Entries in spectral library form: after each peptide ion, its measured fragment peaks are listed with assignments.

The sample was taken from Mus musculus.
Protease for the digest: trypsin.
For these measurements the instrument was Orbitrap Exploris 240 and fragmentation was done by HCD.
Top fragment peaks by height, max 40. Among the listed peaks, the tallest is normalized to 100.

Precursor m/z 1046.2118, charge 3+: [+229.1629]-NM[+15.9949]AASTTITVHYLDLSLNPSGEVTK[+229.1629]
110.070 95 immonium H
230.166 30 cleaved tag
301.125 14 int(HY)
316.212 12 a1
376.270 34 y1
443.711 14
452.716 23
477.315 34 y2
509.258 11
529.232 21 int(HYLD)
559.781 13
568.786 13
576.383 25 y3
633.312 15 b4
654.848 16
686.846 35 b11++
757.391 10 b6-CH4SO
762.442 26 y5
821.384 16 b6
824.918 10 b13++
849.474 17 y6
850.429 15
850.932 23
858.437 19 b7-CH4SO
882.428 19 b14++
922.434 25 b7
946.524 100 y7
971.522 12 b8-CH4SO
1035.515 13 b8
1054.555 15
1060.566 28 y8
1072.566 23 b9-CH4SO
1118.547 14 b9-H2O
1136.561 26 b9
1153.619 15
1171.633 15 b10-CH4SO
1173.646 14 y9
1217.615 19 b10-H2O
1235.626 27 b10
1260.678 15 y10
ID confidence: high, 99%